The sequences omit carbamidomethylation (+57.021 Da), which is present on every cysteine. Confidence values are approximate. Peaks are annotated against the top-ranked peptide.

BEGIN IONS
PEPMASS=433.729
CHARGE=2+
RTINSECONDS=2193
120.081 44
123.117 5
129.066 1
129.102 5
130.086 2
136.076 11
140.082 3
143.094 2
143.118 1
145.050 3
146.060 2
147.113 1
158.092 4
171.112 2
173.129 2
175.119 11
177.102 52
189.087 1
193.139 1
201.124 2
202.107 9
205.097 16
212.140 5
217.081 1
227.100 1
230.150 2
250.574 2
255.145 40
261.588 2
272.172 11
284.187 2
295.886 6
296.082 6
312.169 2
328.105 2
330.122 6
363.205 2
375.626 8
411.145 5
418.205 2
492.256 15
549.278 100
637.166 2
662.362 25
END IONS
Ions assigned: 175.119 [y1 +R], 272.172 [y2 +P], 492.256 [y4 +GY], 549.278 [y5 +G], 662.362 [y6 +I], 205.097 [b2 +GF], 158.092 [y1-NH3], 255.145 [y2-NH3], 418.205 [y3-NH3], 177.102 [a2], 143.118 [IG-CO internal], 171.112 [IG internal], 120.081 [immonium F], 136.076 [immonium Y]
Suggested sequence: GFIGGYPR
Estimated probability: 0.98
Lower-ranked matches: n/a
PTMs: none; Explained intensity: 79%; Cleavages seen: 5 of 7; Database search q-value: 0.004; Cleavage: one end was not made by the enzyme

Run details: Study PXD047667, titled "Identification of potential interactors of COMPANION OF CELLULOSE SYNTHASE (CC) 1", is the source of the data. The origin of the sample is Arabidopsis thaliana. Peptides were generated by digestion with trypsin. Tandem mass spectra were obtained on Q Exactive HF by means of HCD fragmentation.